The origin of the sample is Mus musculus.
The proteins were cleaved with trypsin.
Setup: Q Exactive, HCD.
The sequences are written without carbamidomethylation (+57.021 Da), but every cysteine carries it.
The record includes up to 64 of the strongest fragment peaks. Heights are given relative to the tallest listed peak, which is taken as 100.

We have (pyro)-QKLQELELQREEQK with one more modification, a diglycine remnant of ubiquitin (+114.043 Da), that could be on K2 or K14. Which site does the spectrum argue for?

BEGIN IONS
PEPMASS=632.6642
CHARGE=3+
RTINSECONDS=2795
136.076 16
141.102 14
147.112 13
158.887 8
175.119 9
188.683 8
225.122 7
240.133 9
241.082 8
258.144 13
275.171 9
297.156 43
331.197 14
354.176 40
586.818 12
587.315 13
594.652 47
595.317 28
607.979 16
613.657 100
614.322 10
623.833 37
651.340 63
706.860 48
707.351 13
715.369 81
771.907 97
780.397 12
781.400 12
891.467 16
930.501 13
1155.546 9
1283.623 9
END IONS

Agreement with y10(2+) at 651.340, y11(2+) at 715.369 and y12(2+) at 771.907 is found for K2 but not for K14. Modified at K2: (pyro)-QK(gg)LQELELQREEQK.

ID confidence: 99%
Fragment ions:
y1: 147.112
y2-NH3: 258.144
y2: 275.171
b2: 354.176
y9(2+): 586.818
y9(2+) isotope: 587.315
b4: 595.317
y10(2+): 651.340
y11-NH3(2+): 706.860
y11(2+): 715.369
y12(2+): 771.907
y7: 930.501